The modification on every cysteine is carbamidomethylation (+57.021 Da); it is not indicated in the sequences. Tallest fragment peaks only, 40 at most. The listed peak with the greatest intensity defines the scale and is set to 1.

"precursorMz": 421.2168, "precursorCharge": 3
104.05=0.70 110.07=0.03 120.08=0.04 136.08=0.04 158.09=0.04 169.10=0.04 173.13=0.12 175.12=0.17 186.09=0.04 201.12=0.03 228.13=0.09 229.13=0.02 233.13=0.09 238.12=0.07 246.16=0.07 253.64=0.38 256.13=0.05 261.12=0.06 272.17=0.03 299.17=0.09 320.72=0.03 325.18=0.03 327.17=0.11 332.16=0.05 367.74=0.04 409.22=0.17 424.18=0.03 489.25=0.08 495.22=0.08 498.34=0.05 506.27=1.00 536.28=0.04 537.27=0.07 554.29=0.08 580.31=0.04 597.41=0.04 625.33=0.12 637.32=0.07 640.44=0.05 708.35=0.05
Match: LNAPSAAMPYAR
Estimated confidence: high
PTMs: none; Molecular formula: C55H88N16O16S; Monoisotopic mass: 1260.6285 Da; Precursor mass error: +0.1 ppm; Bond coverage: 8 of 11; Protein: Angiotensin-converting enzyme (NEMVEDRAFT_v1g240958, A7RVF2); Location: 58-69; Observed mass: 1260.629 Da
Ions assigned:
104.05 imm(M)
136.08 imm(Y)
158.09 y1-NH3
169.10 int(AP)
175.12 y1
186.09 int(NA)
228.13 b2
229.13 y2-NH3
233.13 int(PY-CO)
238.12 int(APS-H2O)
246.16 y2
253.64 y4^2
256.13 int(APS)
261.12 int(PY)
299.17 b3
327.17 int(APSA)
332.16 int(PYA)
409.22 y3
489.25 y4-NH3
506.27 y4
536.28 b6-H2O
537.27 b6-NH3
554.29 b6
625.33 b7
637.32 y5
708.35 y6

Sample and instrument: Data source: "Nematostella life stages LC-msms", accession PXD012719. The sample derives from Nematostella vectensis. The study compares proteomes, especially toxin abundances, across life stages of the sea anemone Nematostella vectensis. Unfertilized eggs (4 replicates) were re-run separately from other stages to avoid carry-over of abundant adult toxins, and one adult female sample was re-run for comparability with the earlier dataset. Proteolysis: trypsin. Spectra were recorded on Q Exactive using HCD fragmentation.